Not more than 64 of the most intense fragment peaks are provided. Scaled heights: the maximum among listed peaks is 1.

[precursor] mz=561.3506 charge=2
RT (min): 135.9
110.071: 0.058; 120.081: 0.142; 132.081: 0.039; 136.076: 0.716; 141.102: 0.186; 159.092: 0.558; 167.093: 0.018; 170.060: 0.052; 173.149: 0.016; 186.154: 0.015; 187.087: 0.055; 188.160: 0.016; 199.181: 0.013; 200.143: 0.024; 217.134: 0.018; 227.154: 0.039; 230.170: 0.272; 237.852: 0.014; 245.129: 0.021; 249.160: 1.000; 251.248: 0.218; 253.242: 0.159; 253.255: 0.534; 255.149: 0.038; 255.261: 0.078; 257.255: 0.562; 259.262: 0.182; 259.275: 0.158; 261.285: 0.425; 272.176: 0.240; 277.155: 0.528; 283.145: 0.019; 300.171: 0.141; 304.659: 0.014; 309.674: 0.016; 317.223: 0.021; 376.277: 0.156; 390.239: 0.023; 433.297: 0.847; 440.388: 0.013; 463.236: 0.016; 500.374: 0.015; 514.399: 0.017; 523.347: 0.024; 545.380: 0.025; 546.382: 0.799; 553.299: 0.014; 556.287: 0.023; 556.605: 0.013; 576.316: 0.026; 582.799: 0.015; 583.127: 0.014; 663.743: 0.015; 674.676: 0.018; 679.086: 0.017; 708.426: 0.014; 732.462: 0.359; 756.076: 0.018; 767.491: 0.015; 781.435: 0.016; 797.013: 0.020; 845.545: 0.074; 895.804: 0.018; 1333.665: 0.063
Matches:
  IYLWLGK[+229.1629] (confidence 95%)
Modifications: a TMT 6/10/11-plex tag on K7 | Share of listed intensity explained: 62% | Bond coverage: 5 of 6 | Source protein: Actin-modulator (MGAL_10B052904, A0A8B6HHG6) | Protein positions: 203-209 | Protein's organism: Mytilus galloprovincialis
Peaks accounted for:
110.071: 0.058 <none>; 120.081: 0.142 <none>; 132.081: 0.039 <none>; 136.076: 0.716 <imm(Y)>; 141.102: 0.186 <none>; 159.092: 0.558 <imm(W)>; 167.093: 0.018 <none>; 170.060: 0.052 <none>; 173.149: 0.016 <none>; 186.154: 0.015 <none>; 187.087: 0.055 <none>; 188.160: 0.016 <none>; 199.181: 0.013 <none>; 200.143: 0.024 <none>; 217.134: 0.018 <none>; 227.154: 0.039 <none>; 230.170: 0.272 <cleaved tag>; 237.852: 0.014 <none>; 245.129: 0.021 <none>; 249.160: 1.000 <a(2)>; 251.248: 0.218 <none>; 253.242: 0.159 <none>; 253.255: 0.534 <none>; 255.149: 0.038 <none>; 255.261: 0.078 <none>; 257.255: 0.562 <none>; 259.262: 0.182 <none>; 259.275: 0.158 <none>; 261.285: 0.425 <none>; 272.176: 0.240 <LW-CO internal>; 277.155: 0.528 <b(2)>; 283.145: 0.019 <none>; 300.171: 0.141 <LW internal>; 304.659: 0.014 <none>; 309.674: 0.016 <none>; 317.223: 0.021 <none>; 376.277: 0.156 <y(1)>; 390.239: 0.023 <b(3)>; 433.297: 0.847 <y(2)>; 440.388: 0.013 <none>; 463.236: 0.016 <YLW internal>; 500.374: 0.015 <none>; 514.399: 0.017 <none>; 523.347: 0.024 <none>; 545.380: 0.025 <none>; 546.382: 0.799 <y(3)>; 553.299: 0.014 <none>; 556.287: 0.023 <none>; 556.605: 0.013 <none>; 576.316: 0.026 <b(4)>; 582.799: 0.015 <none>; 583.127: 0.014 <none>; 663.743: 0.015 <none>; 674.676: 0.018 <none>; 679.086: 0.017 <none>; 708.426: 0.014 <none>; 732.462: 0.359 <y(4)>; 756.076: 0.018 <none>; 767.491: 0.015 <none>; 781.435: 0.016 <none>; 797.013: 0.020 <none>; 845.545: 0.074 <y(5)>; 895.804: 0.018 <none>; 1333.665: 0.063 <none>

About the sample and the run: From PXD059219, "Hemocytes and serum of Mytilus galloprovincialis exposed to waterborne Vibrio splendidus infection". Taxon: Mytilus galloprovincialis. The protein sample was treated with trypsin for digestion. Mass spectrometer: LTQ Orbitrap Elite.